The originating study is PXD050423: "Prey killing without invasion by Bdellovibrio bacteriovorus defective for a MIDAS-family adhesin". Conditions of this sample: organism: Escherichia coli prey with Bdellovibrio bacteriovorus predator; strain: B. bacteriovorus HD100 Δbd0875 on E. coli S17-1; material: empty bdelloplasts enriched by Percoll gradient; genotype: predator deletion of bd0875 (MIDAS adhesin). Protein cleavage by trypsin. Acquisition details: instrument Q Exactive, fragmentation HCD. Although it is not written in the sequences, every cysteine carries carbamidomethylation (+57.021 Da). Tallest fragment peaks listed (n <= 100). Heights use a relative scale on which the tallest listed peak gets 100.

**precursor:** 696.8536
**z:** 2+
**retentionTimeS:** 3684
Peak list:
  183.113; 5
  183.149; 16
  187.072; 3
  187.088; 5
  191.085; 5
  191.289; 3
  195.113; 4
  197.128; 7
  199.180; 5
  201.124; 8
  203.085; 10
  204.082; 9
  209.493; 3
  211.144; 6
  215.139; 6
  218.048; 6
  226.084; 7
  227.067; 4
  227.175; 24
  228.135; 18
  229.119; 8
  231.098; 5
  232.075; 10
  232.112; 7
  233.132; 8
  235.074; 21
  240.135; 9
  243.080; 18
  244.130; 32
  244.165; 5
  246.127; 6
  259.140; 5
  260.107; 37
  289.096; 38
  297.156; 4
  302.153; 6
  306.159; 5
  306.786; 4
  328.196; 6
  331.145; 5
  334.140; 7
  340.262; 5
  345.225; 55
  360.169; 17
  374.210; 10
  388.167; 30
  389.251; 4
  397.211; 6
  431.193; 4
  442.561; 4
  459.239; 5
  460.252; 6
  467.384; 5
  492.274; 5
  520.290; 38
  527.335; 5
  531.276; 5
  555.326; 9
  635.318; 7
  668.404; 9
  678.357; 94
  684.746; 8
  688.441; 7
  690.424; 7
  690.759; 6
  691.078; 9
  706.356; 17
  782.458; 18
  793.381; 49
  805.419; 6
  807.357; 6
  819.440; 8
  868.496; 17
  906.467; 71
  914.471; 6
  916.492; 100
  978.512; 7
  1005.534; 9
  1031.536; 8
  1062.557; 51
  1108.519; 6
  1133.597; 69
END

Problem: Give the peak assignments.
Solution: y3 +AVR at 345.225; y4 +D at 460.252; y6 +FA at 678.357; y7 +D at 793.381; y8 +I at 906.467; y9 +V at 1005.534; y10 +G at 1062.557; y11 +A at 1133.597; b2 +VC at 260.107; b3 +A at 331.145; b4 +G at 388.167; y3-NH3 at 328.196; a2 at 232.112; a4 at 360.169; int AD at 187.072; int ID-CO at 201.124; int CA-CO at 204.082; int AGV at 228.135; int ID at 229.119; int CA at 232.075; int CAG at 289.096; int DFA at 334.140

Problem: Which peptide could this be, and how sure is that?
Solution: VCAGVIDFADAVR
Probability correct: 99%
Next best: none close

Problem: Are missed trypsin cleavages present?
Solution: Missed sites: 0.

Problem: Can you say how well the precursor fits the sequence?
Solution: Calculation gives m/z 696.8506, hence an error of +4.2 ppm.

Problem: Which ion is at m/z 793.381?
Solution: m/z 793.381: y7, the last 7 residues (DFADAVR), charge 1+.

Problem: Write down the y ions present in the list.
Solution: y3, y4, y6, y7, y8, y9, y10 and y11.